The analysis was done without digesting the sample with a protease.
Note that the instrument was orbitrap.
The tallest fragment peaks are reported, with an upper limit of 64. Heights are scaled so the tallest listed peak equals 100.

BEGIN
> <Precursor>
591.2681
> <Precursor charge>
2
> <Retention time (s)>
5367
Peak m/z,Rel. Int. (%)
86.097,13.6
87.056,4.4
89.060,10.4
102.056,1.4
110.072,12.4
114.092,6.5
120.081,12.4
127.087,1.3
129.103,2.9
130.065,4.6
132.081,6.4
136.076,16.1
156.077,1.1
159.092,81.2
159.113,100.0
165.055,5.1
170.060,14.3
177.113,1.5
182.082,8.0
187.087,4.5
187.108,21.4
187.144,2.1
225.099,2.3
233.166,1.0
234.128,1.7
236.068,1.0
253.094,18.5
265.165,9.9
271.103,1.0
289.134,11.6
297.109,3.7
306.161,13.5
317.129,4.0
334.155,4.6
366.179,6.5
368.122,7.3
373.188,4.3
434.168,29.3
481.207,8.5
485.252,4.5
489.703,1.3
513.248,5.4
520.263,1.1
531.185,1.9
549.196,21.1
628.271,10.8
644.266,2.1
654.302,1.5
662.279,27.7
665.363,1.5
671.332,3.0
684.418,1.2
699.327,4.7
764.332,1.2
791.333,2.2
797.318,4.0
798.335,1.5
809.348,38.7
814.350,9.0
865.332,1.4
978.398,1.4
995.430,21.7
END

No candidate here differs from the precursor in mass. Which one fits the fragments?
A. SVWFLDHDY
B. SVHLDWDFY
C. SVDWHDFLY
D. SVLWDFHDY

Answer: A

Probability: 99%
Fragment ions: 159.11 is a2 | 159.09 is imm. W | 809.35 is y6 | 434.17 is y3 | 662.28 is y5 | 995.43 is y7 | 187.11 is b2 | 549.20 is y4 | 253.09 is int DH | 136.08 is imm. Y | 86.10 is imm. L/I | 306.16 is int WF-CO | 120.08 is imm. F | 110.07 is imm. H | 481.21 is int LDHD | 182.08 is y1 | 368.12 is int DHD | 366.18 is int LDH | 513.25 is int FLDH | 334.16 is int WF | 373.19 is b3 | 297.11 is y2 | 225.10 is int DH-CO | 791.33 is y6-H2O | 644.27 is y5-H2O | 531.19 is y4-H2O | 520.26 is b4